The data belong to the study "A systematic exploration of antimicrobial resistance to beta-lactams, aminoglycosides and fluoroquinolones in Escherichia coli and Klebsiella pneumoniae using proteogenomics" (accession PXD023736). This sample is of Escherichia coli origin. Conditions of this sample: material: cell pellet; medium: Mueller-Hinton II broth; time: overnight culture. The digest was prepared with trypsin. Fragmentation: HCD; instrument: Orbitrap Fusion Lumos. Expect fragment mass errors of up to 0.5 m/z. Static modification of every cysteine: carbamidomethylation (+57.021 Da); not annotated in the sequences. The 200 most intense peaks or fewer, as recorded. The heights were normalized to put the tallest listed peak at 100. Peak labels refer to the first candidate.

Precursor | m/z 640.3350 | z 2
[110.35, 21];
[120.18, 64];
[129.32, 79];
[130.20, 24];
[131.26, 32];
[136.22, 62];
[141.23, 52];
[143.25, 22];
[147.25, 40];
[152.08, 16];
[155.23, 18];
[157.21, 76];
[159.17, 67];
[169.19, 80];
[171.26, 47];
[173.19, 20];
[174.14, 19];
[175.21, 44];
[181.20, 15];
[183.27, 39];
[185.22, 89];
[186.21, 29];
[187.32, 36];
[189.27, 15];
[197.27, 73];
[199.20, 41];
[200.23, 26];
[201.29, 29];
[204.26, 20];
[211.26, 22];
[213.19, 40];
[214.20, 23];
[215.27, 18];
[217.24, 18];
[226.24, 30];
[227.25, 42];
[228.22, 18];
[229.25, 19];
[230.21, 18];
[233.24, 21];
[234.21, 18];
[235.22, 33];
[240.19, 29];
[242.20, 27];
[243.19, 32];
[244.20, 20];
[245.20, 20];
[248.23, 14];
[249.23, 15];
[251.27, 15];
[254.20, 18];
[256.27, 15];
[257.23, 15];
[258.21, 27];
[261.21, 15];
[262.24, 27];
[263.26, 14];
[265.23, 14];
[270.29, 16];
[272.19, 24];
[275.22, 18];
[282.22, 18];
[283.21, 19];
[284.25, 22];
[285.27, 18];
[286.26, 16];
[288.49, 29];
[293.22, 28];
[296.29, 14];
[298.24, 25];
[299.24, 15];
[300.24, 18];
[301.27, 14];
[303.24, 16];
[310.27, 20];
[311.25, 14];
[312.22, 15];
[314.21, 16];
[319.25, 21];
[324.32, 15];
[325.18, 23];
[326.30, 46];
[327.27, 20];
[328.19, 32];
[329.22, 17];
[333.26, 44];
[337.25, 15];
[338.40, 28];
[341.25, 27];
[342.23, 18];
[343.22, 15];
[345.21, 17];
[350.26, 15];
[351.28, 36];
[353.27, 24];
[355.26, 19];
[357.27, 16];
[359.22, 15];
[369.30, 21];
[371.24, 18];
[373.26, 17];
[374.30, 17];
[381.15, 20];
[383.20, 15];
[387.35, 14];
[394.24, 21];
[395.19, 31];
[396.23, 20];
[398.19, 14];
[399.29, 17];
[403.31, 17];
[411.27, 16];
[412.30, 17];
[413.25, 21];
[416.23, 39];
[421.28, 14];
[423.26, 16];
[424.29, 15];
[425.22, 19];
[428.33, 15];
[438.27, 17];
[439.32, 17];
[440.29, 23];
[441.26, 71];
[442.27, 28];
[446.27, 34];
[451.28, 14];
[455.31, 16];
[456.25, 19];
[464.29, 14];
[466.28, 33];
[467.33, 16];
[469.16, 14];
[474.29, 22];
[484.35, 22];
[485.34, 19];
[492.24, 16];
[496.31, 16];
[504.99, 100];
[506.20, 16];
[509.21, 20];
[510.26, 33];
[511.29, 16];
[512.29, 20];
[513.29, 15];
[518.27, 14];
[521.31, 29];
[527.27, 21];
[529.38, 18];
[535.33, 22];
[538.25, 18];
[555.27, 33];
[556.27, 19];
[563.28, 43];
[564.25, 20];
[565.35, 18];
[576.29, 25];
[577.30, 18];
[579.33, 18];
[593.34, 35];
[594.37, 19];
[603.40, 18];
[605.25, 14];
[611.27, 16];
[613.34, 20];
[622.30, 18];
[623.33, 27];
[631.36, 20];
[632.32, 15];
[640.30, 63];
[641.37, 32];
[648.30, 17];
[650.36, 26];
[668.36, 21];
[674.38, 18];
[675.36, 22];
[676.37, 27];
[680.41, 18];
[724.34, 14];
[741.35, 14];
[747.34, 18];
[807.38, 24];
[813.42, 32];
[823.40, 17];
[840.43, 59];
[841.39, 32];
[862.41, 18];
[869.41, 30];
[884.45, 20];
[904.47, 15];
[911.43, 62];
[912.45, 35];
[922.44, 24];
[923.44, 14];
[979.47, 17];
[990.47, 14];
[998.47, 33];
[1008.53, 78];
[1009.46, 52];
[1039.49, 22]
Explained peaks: 147.25 -> y1, 262.24 -> y2, 333.26 -> y3, 446.27 -> y4, 593.34 -> y5, 840.43 -> y7, 911.43 -> y8, 1008.53 -> y9, 504.99 -> y9^2, 159.17 -> b2, 272.19 -> b3, 369.30 -> b4, 440.29 -> b5, 254.20 -> b3-H2O, 351.28 -> b4-H2O, 131.26 -> a2, 341.25 -> a4, 412.30 -> a5, 631.36 -> precursor-H2O^2, 120.18 -> immonium F, 841.39 -> y7 isotope, 912.45 -> y8 isotope, 1009.46 -> y9 isotope
What it could be:
1. SALPAGW(kyn)FIADK [high, 85%]
Elemental formula: C60H90N14O17 | Calculated mass: 1278.6608 Da | Intensity explained: 18% | From protein: Beta-lactamase (blaTEM-1, Q4AE67) | Protein positions: 221-232 | Organism: Escherichia coli